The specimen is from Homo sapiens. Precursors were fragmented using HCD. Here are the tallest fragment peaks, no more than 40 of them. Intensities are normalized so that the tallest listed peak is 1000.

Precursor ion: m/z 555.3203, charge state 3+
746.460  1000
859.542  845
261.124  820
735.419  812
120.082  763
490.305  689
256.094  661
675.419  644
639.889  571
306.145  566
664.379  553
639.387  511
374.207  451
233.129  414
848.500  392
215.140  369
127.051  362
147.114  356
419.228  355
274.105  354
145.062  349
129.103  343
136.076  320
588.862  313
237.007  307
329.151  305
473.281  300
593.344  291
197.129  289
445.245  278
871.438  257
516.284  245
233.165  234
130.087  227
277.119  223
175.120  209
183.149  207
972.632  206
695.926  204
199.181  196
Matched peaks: y1 147.114; y3(2+) 197.129; y4 490.305; y6 675.419; y7 746.460; y8 859.542; y9 972.632; y11(2+) 588.862; y12(2+) 639.387; y13(2+) 695.926; b2 145.062; b3 274.105; y1-H2O 129.103; y1-NH3 130.087; y4-NH3 473.281; b2-H2O 127.051; b3-H2O 256.094; internal-IT 215.140; internal-TGF 306.145; internal-ITGF 419.228; immonium F 120.082; y12(2+) iso1 639.889
Interpretation: GSEITGFLLAGKPVFK 0.99
Molecular formula: C79H126N18O21; Mass error: +2.7 ppm; Backbone bonds with an ion: 11 of 15; Taxon: Homo sapiens; Order not fixed by the main ion series: G1-S2, G6-F7, G11-K12, V14-F15